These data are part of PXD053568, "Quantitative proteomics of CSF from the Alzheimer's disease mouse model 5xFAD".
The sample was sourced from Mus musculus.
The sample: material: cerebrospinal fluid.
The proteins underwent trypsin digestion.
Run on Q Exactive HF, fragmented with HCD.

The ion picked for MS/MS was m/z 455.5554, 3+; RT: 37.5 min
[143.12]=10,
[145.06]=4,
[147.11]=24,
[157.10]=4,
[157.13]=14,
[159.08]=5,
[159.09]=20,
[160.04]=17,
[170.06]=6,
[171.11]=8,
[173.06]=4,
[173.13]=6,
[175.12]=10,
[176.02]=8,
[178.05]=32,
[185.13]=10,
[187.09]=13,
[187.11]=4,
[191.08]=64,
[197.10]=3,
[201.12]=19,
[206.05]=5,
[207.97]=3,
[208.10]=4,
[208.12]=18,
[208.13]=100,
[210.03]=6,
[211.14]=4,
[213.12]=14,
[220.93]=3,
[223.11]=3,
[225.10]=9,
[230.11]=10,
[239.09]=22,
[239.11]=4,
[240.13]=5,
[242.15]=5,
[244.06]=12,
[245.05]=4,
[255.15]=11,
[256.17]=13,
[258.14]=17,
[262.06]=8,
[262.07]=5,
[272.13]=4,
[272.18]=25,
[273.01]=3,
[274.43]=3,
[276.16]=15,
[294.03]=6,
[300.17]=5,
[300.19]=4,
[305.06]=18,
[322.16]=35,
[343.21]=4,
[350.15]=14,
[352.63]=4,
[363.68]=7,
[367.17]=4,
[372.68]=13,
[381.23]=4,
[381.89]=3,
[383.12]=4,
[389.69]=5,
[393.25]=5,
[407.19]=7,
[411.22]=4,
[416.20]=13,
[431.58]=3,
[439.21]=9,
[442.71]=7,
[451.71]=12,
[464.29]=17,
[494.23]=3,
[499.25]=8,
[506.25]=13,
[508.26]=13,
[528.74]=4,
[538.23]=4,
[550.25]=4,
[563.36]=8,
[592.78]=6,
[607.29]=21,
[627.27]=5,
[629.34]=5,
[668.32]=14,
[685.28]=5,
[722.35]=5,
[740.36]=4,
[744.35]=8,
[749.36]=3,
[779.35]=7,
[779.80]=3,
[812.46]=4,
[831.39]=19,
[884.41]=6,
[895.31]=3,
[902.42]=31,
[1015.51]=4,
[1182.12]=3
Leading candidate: YWIASHTTEEK
Certainty: 0.99
Mods: none; Calculated monoisotopic mass: 1363.6408 Da; Matched intensity: 30%; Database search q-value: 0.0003; Precursor neutral mass: 1363.644 Da; Termini: one end was not made by the enzyme
Peak assignments: 322.16 -> a2 | 902.42 -> y8 | 147.11 -> y1 | 607.29 -> y5 | 159.09 -> immonium W | 831.39 -> y7 | 258.14 -> y2-H2O | 276.16 -> y2 | 350.15 -> b2 | 508.26 -> y9^2+ | 372.68 -> y6^2+ | 416.20 -> y7^2+ | 506.25 -> y4 | 451.71 -> y8^2+ | 744.35 -> y6 | 499.25 -> y9-H2O^2+ | 363.68 -> y6-H2O^2+ | 407.19 -> y7-H2O^2+ | 442.71 -> y8-H2O^2+ | 884.41 -> y8-H2O | 592.78 -> y10-NH3^2+ | 1015.51 -> y9 | 740.36 -> b6-H2O